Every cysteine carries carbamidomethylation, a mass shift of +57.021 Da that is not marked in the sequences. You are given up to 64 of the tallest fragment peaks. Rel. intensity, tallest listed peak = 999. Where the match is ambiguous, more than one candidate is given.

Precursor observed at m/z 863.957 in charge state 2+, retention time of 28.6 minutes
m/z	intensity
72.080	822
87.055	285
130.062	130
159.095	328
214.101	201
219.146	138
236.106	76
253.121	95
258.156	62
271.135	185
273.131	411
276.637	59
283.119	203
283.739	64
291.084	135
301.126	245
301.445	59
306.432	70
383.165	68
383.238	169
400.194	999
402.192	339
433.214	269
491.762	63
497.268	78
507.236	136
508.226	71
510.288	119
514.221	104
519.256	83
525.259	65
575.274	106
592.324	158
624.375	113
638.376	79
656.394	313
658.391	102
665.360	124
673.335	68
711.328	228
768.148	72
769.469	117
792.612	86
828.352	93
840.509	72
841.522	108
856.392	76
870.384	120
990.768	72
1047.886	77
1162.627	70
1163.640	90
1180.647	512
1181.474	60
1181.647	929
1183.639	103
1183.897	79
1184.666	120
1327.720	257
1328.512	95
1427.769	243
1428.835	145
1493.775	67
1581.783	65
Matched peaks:
72.080 → V immonium
87.055 → a1
273.131 → a2
283.119 → b2-H2O
301.126 → b2
383.165 → b3-NH3
400.194 → b3
433.214 → internal WVF
510.288 → internal PADLI
525.259 → internal PDQAL
638.376 → y6-H2O
656.394 → y6
769.469 → y7
840.509 → y8
1162.627 → y11-H2O
1163.640 → y11-H2O M+1
1180.647 → y11
1327.720 → y12
Candidate: NWVFPDQALPADLIK
Match probability: 90%
Calculated mass: 1725.9090 Da
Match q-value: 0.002
Precursor neutral mass: 1725.899 Da
Order taken from the database: N1-W2, P5-Q7, P10-K15

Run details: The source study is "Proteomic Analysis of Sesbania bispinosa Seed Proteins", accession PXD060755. Digest: trypsin. The instrument was 6540 Q-TOF LC/MS.